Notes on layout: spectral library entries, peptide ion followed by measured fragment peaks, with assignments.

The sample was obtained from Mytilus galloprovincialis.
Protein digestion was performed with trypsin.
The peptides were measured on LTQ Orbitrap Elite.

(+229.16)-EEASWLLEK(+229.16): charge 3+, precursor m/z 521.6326
159.0914	60	imm. W
170.6173	24	?
230.1706	21	intact tag
250.2614	21	?
253.2419	35	?
257.2550	31	?
261.2684	52	?
265.7746	20	?
376.2753	43	y1
417.7465	21	?
418.5400	22	?
431.2650	21	?
488.7952	21	?
505.3174	39	y2
539.5767	23	?
559.2864	36	b3
573.7990	26	?
578.1746	24	?
604.2772	24	?
605.6464	24	?
618.4033	58	y3
644.4344	24	?
646.3253	100	b4
669.7839	22	?
680.8365	24	?
687.5104	30	?
732.5911	25	?
743.5746	25	?
793.2931	37	?
804.4033	39	?
810.2681	40	?
824.4955	31	?
860.3015	28	?
904.2805	26	?
1038.1505	28	?
1131.8838	31	?
1169.0127	32	?
1205.6465	35	?
1401.6538	38	?
1503.8423	34	?
Assignment confidence: confident, 98%

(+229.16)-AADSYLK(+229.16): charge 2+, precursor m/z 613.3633
110.0715	5	?
136.0761	4	imm. Y
173.1501	3	?
188.1604	5	?
230.1701	45	intact tag
251.2475	72	?
253.2415	57	?
253.2552	5	?
257.2551	75	?
259.2621	6	?
261.2686	100	?
273.2115	7	a1
301.2066	10	b1
372.2454	4	b2
376.2755	13	y1
487.2717	20	b3
489.3599	6	y2
574.3022	9	b4
667.4771	4	?
709.3710	10	a5
737.3673	19	b5
739.4562	14	y4
754.8923	4	?
782.4119	3	?
822.4547	6	a6
850.4465	9	b6
854.4847	6	y5
868.4597	5	?
887.2446	4	?
925.5189	6	y6
942.2219	3	?
978.5570	4	?
988.6738	4	?
996.5537	9	?
1067.5931	18	?
1068.5955	63	?
1070.6040	6	?
1071.5986	22	?
1118.6136	4	?
1137.2633	3	?
Assignment confidence: confident, 99%

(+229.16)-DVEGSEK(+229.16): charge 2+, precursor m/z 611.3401
141.1024	10	?
173.1498	4	?
175.1186	4	?
186.1523	4	?
230.1701	52	intact tag
251.2476	87	?
253.2419	86	?
253.2539	9	?
257.2554	100	?
259.2622	7	?
261.2687	87	?
273.2125	7	?
345.1972	22	b1
351.3108	4	?
376.2763	16	y1
416.2701	6	a2
444.2661	10	b2
505.3169	6	y2
573.3073	11	b3
576.2645	5	?
630.3281	7	b4
649.3733	11	y4
675.3317	7	?
689.3623	5	?
717.3630	9	b5
774.3977	6	?
778.4166	15	y5
818.4081	4	a6
846.4003	6	b6
864.4100	7	?
877.4868	15	y6
992.5120	18	?
1045.5391	4	?
1046.5189	10	?
1062.5701	5	?
1063.5520	25	?
1064.5496	72	?
1066.5541	30	?
1068.5466	7	?
1139.5481	4	?
Assignment confidence: confident, 99%